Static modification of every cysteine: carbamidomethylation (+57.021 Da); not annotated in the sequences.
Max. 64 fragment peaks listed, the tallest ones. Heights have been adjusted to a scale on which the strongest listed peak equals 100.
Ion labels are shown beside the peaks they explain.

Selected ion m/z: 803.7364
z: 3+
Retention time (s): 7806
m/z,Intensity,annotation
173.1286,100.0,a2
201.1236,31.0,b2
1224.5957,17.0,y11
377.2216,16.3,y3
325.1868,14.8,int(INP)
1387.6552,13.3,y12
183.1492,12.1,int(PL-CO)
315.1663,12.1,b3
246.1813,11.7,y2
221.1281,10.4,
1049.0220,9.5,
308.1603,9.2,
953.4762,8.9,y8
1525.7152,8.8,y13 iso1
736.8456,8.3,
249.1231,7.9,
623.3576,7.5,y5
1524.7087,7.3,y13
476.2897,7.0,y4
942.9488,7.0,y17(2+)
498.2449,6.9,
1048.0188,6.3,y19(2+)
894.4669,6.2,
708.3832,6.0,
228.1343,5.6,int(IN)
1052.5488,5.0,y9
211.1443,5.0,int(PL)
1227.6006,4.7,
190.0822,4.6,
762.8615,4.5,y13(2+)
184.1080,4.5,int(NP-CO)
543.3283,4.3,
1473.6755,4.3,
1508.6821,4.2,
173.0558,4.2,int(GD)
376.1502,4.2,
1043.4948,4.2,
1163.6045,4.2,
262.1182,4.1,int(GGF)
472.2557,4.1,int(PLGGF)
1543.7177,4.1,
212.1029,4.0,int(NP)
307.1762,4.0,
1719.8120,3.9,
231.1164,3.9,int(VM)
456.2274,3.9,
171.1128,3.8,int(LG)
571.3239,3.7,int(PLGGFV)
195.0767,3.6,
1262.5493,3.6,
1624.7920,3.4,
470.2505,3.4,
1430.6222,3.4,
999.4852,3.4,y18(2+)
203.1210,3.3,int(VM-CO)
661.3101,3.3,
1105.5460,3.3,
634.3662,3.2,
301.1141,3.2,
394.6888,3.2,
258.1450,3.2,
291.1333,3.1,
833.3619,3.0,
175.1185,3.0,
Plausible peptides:
1. SINPLGGFVHYGDVTNDFVMVK (99%)
Calculated mass: 2408.1835 Da | Bond coverage: 13 of 21 | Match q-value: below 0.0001

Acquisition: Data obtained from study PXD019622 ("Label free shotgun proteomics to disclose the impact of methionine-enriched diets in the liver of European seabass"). Sample origin: Dicentrarchus labrax. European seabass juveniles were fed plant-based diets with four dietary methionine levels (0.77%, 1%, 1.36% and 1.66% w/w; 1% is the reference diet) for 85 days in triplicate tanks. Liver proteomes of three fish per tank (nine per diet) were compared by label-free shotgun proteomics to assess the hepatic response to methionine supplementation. The sample: material: liver; time: 85 days of feeding. Proteins were digested with trypsin. Measurements were performed with Q Exactive as the instrument.